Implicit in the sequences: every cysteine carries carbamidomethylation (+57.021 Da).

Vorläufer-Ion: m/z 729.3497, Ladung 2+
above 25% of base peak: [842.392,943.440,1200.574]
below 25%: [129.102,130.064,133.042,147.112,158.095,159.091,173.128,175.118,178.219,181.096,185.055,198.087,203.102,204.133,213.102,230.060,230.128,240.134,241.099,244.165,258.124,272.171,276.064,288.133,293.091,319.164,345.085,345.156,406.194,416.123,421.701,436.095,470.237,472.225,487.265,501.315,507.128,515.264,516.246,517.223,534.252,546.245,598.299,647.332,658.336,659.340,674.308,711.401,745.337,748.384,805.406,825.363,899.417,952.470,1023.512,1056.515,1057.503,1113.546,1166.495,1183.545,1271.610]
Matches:
* WASGLTPAQNCPR (99%)
Modifications: only the fixed ones | Calculated mass: 1456.6881 Da | Matched intensity: 54% | Taxon: Homo sapiens | Order taken from the database: N10-C11
Marked peaks: 133.04 (immonium C(cam)); 158.10 (y1-NH3); 159.09 (immonium W); 175.12 (y1); 230.13 (a2); 258.12 (b2); 272.17 (y2); 345.16 (b3); 421.70 (y7^2); 472.23 (y8^2); 487.27 (a5); 515.26 (b5); 546.25 (y4); 598.30 (b6-H2O); 674.31 (y5); 745.34 (y6); 825.36 (y7-NH3); 842.39 (y7); 943.44 (y8); 1056.52 (y9); 1113.55 (y10); 1183.55 (y11-NH3); 1200.57 (y11); 1271.61 (y12)
Probable co-eluting peptide: CDCAFGTLQSDGK (2+), giving 147.11 (y1); 204.13 (y2); 276.06 (b2); 406.19 (y4); 436.10 (b3); 507.13 (b4); 534.25 (y5); 647.33 (y6); 748.38 (y7); 805.41 (y8); 952.47 (y9); 1023.51 (y10)

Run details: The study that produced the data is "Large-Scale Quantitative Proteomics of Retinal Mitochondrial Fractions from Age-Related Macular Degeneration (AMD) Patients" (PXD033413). The biological material was derived from Homo sapiens. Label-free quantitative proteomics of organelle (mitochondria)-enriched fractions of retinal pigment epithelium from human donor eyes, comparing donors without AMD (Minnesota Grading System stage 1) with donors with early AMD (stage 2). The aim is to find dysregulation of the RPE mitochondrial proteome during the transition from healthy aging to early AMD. Enzyme used for proteolysis: trypsin. The instrument used was Orbitrap Fusion Lumos.